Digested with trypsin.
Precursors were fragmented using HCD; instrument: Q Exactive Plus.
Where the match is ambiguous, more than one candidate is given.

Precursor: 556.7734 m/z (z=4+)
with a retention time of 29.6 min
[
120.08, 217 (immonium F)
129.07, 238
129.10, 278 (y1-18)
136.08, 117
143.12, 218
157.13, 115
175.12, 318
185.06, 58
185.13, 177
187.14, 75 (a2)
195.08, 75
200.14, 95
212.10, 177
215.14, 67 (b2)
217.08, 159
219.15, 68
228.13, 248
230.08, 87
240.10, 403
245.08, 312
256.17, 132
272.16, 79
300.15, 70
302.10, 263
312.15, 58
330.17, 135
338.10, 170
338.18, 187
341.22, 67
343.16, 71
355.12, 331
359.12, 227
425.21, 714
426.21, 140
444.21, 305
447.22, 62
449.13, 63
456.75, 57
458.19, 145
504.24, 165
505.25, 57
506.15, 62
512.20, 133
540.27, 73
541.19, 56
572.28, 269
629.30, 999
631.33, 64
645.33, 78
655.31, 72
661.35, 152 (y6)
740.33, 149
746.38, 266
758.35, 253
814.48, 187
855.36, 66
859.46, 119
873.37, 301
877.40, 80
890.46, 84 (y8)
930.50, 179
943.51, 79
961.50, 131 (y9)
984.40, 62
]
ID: LTKPDEM(+15.99)ADFVATQGVDKDK
P(correct): 90%
Competing matches: none close
PTMs: oxidation on M7
Molecular formula: C95H154N24O35S
Theoretical neutral mass: 2223.0729 Da
Precursor error: -3.8 ppm
Intensity explained: 9%
Bonds covered: 4 of 19
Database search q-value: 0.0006